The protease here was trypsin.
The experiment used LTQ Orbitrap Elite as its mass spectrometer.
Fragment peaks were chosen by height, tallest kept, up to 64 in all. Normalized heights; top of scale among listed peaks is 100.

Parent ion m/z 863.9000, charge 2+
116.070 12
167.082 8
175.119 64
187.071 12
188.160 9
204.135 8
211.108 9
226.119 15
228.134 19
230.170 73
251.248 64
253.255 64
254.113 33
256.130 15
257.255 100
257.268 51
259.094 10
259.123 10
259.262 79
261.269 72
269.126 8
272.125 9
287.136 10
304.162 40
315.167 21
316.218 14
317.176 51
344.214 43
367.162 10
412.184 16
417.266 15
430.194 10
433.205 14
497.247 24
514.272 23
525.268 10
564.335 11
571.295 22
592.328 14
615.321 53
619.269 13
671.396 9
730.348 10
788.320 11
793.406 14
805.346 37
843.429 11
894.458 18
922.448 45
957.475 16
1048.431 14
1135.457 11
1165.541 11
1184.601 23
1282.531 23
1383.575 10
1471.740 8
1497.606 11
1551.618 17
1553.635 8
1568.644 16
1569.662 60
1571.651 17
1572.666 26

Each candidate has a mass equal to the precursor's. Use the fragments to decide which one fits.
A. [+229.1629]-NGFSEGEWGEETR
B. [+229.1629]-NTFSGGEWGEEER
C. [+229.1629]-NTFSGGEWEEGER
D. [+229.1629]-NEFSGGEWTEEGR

B: [+229.1629]-NTFSGGEWGEEER. b and y ions with a match: 3 for A, 14 for B, 12 for C and 3 for D.

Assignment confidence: very high
Marked peaks: 175.119 -> y(1) | 230.170 -> tag ion | 287.136 -> y(2)-NH3 | 304.162 -> y(2) | 316.218 -> a(1) | 344.214 -> b(1) | 417.266 -> a(2) | 433.205 -> y(3) | 564.335 -> a(3) | 592.328 -> b(3) | 619.269 -> y(5) | 788.320 -> y(6)-NH3 | 793.406 -> b(6) | 805.346 -> y(6) | 894.458 -> a(7) | 922.448 -> b(7) | 1048.431 -> y(9) | 1135.457 -> y(10) | 1165.541 -> b(9) | 1282.531 -> y(11) | 1383.575 -> y(12)